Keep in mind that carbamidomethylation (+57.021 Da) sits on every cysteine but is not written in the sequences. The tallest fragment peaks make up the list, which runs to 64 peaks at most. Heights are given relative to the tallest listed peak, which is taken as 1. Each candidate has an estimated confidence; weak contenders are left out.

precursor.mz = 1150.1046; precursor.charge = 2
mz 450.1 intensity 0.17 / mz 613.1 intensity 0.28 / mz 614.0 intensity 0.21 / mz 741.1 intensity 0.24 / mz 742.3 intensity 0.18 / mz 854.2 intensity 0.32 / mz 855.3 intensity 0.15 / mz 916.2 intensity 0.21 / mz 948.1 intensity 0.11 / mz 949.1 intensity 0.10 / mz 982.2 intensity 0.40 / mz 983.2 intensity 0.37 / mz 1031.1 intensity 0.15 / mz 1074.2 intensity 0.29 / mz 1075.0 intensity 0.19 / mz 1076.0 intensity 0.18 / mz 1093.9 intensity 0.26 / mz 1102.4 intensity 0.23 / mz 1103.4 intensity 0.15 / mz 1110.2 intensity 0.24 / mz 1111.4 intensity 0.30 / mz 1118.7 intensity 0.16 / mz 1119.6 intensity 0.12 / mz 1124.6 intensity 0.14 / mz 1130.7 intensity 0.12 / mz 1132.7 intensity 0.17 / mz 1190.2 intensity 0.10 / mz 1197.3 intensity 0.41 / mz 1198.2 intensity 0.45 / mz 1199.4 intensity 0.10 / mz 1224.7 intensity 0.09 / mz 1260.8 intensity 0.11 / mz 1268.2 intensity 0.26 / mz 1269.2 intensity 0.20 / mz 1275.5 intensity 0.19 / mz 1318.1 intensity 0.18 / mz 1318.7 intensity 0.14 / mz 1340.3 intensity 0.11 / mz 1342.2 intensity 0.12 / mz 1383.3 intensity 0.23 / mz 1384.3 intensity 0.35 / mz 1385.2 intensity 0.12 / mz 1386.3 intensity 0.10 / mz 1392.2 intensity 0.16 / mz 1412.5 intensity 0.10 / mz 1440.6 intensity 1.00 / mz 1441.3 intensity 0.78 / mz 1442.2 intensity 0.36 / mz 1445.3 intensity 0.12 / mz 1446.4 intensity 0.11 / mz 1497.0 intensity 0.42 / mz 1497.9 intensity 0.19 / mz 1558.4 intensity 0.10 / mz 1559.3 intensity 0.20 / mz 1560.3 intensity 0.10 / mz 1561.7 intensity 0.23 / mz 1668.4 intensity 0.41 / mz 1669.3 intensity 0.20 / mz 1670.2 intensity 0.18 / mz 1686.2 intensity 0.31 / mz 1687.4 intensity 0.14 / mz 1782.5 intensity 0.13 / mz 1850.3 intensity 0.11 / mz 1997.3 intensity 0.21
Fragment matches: 450.1 y4, 741.1 y6 +QY, 854.2 y7 +L, 982.2 y9 +GA, 1110.2 y10 +Q, 1197.3 y11 +S, 1268.2 y12 +A, 1383.3 y13 +D, 1668.4 y16 +GDL, 916.2 b9, 1031.1 b10 +D, 1102.4 b11 +A, 1445.3 b15, 1558.4 b16 +L, 613.1 y5 or b6-H2O, 855.3 y7 isotope, 1103.4 b11 isotope, 1269.2 y12 isotope, 1446.4 b15 isotope, 1669.3 y16 isotope
Matches:
1. GISFLLGDLDASQGALQYFGVK [99%]
Elemental formula: C106H163N25O32
Calculated monoisotopic mass: 2298.1896 Da
Precursor mass error: +2.2 ppm
Explained intensity: 32%
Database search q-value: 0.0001
Stretches of unproven order: G1-L6, G7-L9, G14-A15, Q17-Y18, F19-K22

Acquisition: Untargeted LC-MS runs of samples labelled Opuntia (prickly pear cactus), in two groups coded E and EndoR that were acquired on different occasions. Proteolysis was carried out with trypsin. The fragmentation method was CID. Low-resolution MS/MS; allow 0.5 m/z on fragment masses.